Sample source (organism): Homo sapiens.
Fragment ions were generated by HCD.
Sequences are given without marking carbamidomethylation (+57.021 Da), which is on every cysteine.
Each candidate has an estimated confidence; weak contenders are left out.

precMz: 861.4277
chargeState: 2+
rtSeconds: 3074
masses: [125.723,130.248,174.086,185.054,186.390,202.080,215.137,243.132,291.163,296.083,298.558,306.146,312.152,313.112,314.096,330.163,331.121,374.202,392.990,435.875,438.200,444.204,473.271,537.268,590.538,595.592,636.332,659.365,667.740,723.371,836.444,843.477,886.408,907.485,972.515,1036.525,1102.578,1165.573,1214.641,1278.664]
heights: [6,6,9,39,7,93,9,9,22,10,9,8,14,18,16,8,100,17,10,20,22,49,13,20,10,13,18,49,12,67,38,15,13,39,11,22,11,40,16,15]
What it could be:
- NSEILEEAISVVM[Oxidation]SGK: high
Theoretical neutral mass: 1720.8553 Da; Precursor error: -8.4 ppm; Bond coverage: 12 of 15; Protein: Ligand-dependent corepressor (LCOR, Q96JN0); Taxon: Homo sapiens; Observed mass: 1720.841 Da; Residues the ladder does not order: N1-S2, S14-K16
Fragment assignments: 331.121 b3; 202.080 b2; 723.371 y7; 444.204 b4; 659.365 y7-CH4SO; 1165.573 y11; 907.485 y9; 185.054 b2-NH3; 836.444 y8; 1036.525 y10; 438.200 y4; 291.163 y3; 537.268 y5; 636.332 y6; 313.112 b3-H2O; 374.202 y4-CH4SO; 314.096 b3-NH3; 1278.664 y12; 312.152 int. SEI-H2O; 473.271 y5-CH4SO; 886.408 b8; 174.086 a2; 215.137 int. EI-CO; 243.132 int. EI; 330.163 int. SEI